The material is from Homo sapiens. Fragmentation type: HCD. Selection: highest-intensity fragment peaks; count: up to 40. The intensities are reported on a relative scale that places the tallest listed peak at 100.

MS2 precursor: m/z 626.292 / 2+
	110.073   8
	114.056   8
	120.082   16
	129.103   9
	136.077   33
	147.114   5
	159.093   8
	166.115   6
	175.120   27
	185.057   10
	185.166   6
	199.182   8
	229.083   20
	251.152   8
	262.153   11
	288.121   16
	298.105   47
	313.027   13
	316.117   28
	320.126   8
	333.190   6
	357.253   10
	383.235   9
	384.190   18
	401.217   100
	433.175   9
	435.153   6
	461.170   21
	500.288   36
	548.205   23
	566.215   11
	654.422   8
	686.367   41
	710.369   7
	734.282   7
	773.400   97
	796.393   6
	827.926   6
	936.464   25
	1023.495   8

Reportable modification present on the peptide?
Yes, report acetylation on the N-terminus.

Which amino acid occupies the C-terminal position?
R, arginine.

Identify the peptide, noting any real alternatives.
(ac)-ADSYSWVPER
Confidence in the match: high, 99%
Runners-up: n/a

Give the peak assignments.
175.120 y1, 401.217 y3, 500.288 y4, 686.367 y5, 773.400 y6, 936.464 y7, 1023.495 y8, 114.056 b1, 229.083 b2, 316.117 b3, 566.215 b5, 384.190 y3-NH3, 298.105 b3-H2O, 461.170 b4-H2O, 548.205 b5-H2O, 734.282 b6-H2O, 288.121 a3, 136.077 immonium Y, 159.093 immonium W

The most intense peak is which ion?
Assignment for m/z 401.217: y3, i.e. the last 3 residues (PER), charge 1+.

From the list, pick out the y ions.
y1, y3, y4, y5, y6, y7 and y8.